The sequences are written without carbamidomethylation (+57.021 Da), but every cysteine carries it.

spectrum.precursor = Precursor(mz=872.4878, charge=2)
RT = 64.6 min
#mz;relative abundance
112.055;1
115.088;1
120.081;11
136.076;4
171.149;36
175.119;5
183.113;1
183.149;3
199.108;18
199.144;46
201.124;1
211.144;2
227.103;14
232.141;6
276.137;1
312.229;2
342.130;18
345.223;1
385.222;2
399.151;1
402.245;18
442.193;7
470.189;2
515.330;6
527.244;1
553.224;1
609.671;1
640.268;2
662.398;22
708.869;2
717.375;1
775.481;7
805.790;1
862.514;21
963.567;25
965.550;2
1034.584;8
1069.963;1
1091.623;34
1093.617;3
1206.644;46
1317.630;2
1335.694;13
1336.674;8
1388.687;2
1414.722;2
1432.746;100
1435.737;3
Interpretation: VVLPEDGATSIFIGIGR [near certain]
Monoisotopic mass: 1742.9567 Da
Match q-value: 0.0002
From protein: DbpA RNA-binding protein (TPE_1195, S5ZU45)
Position in protein: 96-112
Peak assignments: 1432.746 y14+, 1206.644 y12+, 199.144 b2+, 171.149 a2+, 1091.623 y11+, 963.567 y9+, 662.398 y6+, 862.514 y8+, 402.245 y4+, 199.108 internal PE-CO, 342.130 internal PED, 227.103 internal PE, 1335.694 y13+, 120.081 immonium F, 775.481 y7+, 232.141 y2+, 515.330 y5+, 175.119 y1+, 183.149 internal LP-CO, 1414.722 y14-H2O+, 470.189 internal PEDGA, 312.229 b3+, 211.144 internal LP, 385.222 y4-NH3+, 399.151 internal PEDG, 183.113 internal SI-H2O, 201.124 internal SI, 345.223 y3+

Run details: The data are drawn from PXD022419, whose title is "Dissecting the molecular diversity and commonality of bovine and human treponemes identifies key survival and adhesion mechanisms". Experimental condition: organism: Treponema pedis; material: cell pellet. Peptides were produced with trypsin as the protease. Instrument used: Q Exactive.